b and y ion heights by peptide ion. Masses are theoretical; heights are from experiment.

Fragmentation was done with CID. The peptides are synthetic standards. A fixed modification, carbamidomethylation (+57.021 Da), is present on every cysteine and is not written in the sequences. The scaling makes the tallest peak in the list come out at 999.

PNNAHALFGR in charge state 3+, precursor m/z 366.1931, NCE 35
212.103   71 b2
232.140   71 y2
267.625   999 b5^2+
303.143   571 b6^2+
350.698   285 y6^2+
379.209   642 y3
386.217   71 y7^2+
397.183   143 b4
443.238   500 y8^2+
492.293   785 y4
500.260   785 y9^2+
534.242   143 b5
563.330   500 y5

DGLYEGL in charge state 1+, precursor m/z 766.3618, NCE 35
286.140   190 b3
318.166   50 y3
449.203   270 b4
481.229   310 y4
578.246   999 b5
594.313   120 y5
635.267   689 b6
651.335   220 y6

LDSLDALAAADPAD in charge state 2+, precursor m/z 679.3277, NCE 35
302.135   190 y3
417.162   629 y4
429.234   10 b4
488.199   230 y5
544.261   50 b5
559.236   979 y6
615.298   120 b6
630.273   549 y7
728.383   430 b7
743.357   100 y8
799.420   999 b8
814.394   30 y9
870.457   360 b9
929.421   40 y10
941.494   889 b10
1056.521   110 b11

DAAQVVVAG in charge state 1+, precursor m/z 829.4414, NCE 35
386.167   10 b4
485.235   70 b5
584.304   240 b6
683.372   549 b7
754.409   999 b8

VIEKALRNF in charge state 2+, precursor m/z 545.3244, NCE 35
166.086   80 y1
213.160   240 b2
271.171   10 b5^2+
280.129   50 y2
310.679   20 y5^2+
342.202   120 b3
374.727   170 y6^2+
405.763   120 b7^2+
436.230   240 y3
439.248   410 y7^2+
462.785   340 b8^2+
470.297   100 b4
495.790   450 y8^2+
549.314   100 y4
620.352   999 y5
654.419   90 b6
748.446   519 y6
810.520   140 b7
877.489   749 y7
924.562   90 b8
990.573   20 y8

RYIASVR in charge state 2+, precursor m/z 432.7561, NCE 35
175.119   719 y1
274.187   40 y2
296.166   20 b5^2+
320.172   70 b2
345.700   30 b6^2+
354.706   60 y6^2+
361.219   60 y3
504.293   200 b4
545.341   420 y5
591.325   410 b5
690.393   999 b6
708.404   839 y6

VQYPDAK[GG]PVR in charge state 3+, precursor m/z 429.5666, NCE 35
175.119   40 y1
186.124   60 y3^2+
228.134   240 b2
274.187   20 y2
307.193   90 y4^2+
342.711   330 y5^2+
371.240   709 y3
391.198   390 b3
400.225   40 y6^2+
448.751   220 y7^2+
458.730   180 b7^2+
488.250   10 b4
530.283   999 y8^2+
556.790   20 b9^2+
594.312   150 y9^2+
603.277   100 b5
613.378   10 y4
674.314   70 b6
916.452   10 b7

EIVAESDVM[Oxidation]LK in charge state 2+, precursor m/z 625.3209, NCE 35
243.134   629 b2
260.197   50 y2
342.202   350 b3
354.683   10 y6^2+
407.232   230 y3
413.239   200 b4
419.205   20 y7^2+
454.723   20 y8^2+
504.258   390 y9^2+
506.301   170 y4
542.282   280 b5
560.800   30 y10^2+
708.360   729 y6
744.341   140 b7
837.402   699 y7
843.409   110 b8
908.439   999 y8
990.445   100 b9
1007.508   999 y9
1103.529   110 b10

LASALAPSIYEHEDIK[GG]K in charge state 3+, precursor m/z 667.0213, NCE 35
272.160   50 b3
343.198   90 b4
389.251   10 y2
442.235   30 y6^2+
456.282   140 b5
502.335   30 y3
527.319   120 b6
588.288   30 y8^2+
617.362   40 y4
624.372   20 b7
627.330   10 b12^2+
688.346   30 y10^2+
736.873   939 y11^2+
746.404   20 y5
749.365   10 b14^2+
772.391   879 y12^2+
805.907   80 b15^2+
828.933   569 y13^2+
864.452   190 y14^2+
883.463   10 y6
907.968   999 y15^2+
926.976   20 b16^2+
943.486   90 y16^2+

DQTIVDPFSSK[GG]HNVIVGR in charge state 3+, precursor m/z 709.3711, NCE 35
244.093   120 b2
331.209   20 y3
345.140   90 b3
397.735   20 y7^2+
444.293   40 y4
458.225   70 b4
518.804   10 y8^2+
543.361   20 y5
557.293   70 b5
562.320   20 y9^2+
605.836   50 y10^2+
657.404   50 y6
666.825   30 b11^2+
672.320   80 b6
679.370   30 y11^2+
727.897   330 y12^2+
735.355   10 b12^2+
769.373   10 b7
785.410   390 y13^2+
792.376   10 b13^2+
794.463   30 y7
834.944   999 y14^2+
841.910   20 b14^2+
891.487   480 y15^2+
898.452   20 b15^2+
916.441   20 b8
942.010   759 y16^2+
947.987   10 b16^2+
1003.473   10 b9

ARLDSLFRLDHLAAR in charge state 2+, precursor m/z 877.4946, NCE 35
456.257   269 b4
549.812   26 y9^2+
567.336   999 y5
594.330   38 b10^2+
649.870   51 y11^2+
682.363   38 y6
754.920   38 b13^2+
763.926   51 y13^2+
790.439   448 b14^2+
795.447   26 y7
803.441   13 b7
841.976   26 y14^2+
959.542   26 b8
1072.626   38 b9
1187.653   692 b10
1298.733   218 y11
1579.870   26 b14

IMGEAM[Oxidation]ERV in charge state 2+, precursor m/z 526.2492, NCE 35
245.132   190 b2
274.187   20 y2
302.153   30 b3
403.230   70 y3
404.187   60 y7^2+
431.196   60 b4
467.710   200 b8^2+
469.707   230 y8^2+
502.233   20 b5
550.265   60 y4
621.302   180 y5
649.268   20 b6
750.345   40 y6
807.367   999 y7
938.407   60 y8